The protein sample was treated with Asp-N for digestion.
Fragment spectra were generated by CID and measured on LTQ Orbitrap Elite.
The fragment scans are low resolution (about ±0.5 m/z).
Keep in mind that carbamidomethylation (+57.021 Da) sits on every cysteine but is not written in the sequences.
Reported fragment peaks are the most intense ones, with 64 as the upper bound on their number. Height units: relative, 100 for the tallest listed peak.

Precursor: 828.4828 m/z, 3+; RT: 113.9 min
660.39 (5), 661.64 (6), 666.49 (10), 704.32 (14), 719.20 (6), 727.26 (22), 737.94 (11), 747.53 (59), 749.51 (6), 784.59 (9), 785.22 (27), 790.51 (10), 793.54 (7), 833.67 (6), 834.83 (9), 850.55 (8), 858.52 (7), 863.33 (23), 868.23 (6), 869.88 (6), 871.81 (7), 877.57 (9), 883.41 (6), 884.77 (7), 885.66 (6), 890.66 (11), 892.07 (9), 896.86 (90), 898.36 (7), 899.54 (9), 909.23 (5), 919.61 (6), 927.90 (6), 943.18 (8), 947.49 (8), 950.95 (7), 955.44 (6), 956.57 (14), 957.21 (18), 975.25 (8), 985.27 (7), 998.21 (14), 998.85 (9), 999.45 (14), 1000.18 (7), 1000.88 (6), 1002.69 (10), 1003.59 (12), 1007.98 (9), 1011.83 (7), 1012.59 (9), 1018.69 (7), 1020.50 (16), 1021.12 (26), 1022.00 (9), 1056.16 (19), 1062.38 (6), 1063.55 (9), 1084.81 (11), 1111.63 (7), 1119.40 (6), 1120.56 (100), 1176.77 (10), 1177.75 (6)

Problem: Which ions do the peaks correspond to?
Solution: {"y14++": 833.67, "y16++ +FV": 956.57, "y17++ +Q": 1021.12, "y18++ +K": 1084.81, "b6": 719.20, "b20++": 1176.77, "y19+++ or b19+++": 747.53, "y19++ or b19++": 1120.56}

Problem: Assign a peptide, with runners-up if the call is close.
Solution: DEAKQFVVTRLLQRNVVIELL, 99%

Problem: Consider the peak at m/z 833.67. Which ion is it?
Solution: Peak at m/z 833.67, assigned y14++: the last 14 residues (VTRLLQRNVVIELL), charge 2+.

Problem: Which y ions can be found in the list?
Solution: y14, y16, y17 and y18.

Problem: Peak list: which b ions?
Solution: b6 and b20.